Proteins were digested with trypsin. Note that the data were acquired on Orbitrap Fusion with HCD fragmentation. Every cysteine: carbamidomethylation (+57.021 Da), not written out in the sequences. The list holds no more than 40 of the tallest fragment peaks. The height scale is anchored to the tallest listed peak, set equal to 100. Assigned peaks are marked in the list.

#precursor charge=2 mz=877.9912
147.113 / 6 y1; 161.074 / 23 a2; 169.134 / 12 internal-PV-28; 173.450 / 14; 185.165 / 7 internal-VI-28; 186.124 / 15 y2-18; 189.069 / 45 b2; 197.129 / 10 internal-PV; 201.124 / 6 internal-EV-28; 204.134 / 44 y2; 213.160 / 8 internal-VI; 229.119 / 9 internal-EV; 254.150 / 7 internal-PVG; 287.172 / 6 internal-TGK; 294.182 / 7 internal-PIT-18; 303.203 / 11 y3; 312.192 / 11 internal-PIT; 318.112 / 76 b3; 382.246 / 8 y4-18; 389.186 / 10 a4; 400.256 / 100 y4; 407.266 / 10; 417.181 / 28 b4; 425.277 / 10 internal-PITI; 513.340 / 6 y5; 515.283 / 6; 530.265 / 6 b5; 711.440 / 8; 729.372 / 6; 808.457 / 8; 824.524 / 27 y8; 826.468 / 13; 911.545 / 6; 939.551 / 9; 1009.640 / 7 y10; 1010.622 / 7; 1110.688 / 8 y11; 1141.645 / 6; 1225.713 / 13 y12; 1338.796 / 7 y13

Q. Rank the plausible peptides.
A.
1. GMEVIDTGKPITIPVGK (prob. 99%)

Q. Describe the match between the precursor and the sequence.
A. The calculated m/z is 877.9897, so the error is +1.7 ppm.

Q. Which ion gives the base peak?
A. It is y4 at m/z 400.256: the last 4 residues (PVGK), charge 1+.